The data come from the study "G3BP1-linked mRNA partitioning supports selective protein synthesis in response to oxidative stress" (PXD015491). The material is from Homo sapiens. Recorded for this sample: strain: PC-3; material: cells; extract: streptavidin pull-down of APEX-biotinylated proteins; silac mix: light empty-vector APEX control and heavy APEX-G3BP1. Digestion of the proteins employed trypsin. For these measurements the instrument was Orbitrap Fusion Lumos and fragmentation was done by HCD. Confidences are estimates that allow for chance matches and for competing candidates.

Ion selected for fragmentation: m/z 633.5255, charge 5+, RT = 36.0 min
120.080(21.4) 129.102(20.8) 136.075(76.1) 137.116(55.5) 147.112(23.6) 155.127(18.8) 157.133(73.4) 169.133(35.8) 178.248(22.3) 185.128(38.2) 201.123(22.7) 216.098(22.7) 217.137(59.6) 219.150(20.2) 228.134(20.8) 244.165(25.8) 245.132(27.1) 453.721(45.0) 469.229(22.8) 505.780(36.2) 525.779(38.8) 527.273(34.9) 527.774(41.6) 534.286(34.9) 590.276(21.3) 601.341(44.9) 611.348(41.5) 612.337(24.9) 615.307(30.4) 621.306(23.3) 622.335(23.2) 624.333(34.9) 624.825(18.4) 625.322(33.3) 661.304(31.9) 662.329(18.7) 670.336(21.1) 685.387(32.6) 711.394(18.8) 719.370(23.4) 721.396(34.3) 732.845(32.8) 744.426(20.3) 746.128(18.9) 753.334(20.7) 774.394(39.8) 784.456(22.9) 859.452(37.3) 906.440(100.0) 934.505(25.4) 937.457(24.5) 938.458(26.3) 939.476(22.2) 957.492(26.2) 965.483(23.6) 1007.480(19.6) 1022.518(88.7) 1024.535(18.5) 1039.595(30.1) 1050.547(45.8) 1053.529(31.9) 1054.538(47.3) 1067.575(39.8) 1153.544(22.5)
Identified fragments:
ion	m/z
y1+ +K[Label:13C(6)15N(2)]	155.127
y5+	615.307
y8+ +PGH	906.440
y8++	453.721
y9+ +T	1007.480
y13++	732.845
b2+ +AL	185.128
b6+	661.304
b7+ +I	774.394
b8+ +Y	937.457
b8++	469.229
b9+ +L	1050.547
b9++	525.779
y1-H2O+	137.116
a2+	157.133
a3+	244.165
imm Y	136.075
b8+ isotope	938.458
Leading candidate: ALSDHHIYLEGTLLK[Label:13C(6)15N(2)]PNM[Oxidation]VTPGHAC[Carbamidomethyl]TQK[Label:13C(6)15N(2)] - highly likely, 90%
Calculated monoisotopic mass: 3162.5925 Da
Precursor error: -0.4 ppm
Matched intensity: 35%
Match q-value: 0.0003
Protein: Fructose-bisphosphate aldolase A (ALDOA, P04075)
Location: 216-243
Organism: Homo sapiens
Neutral mass: 3162.591 Da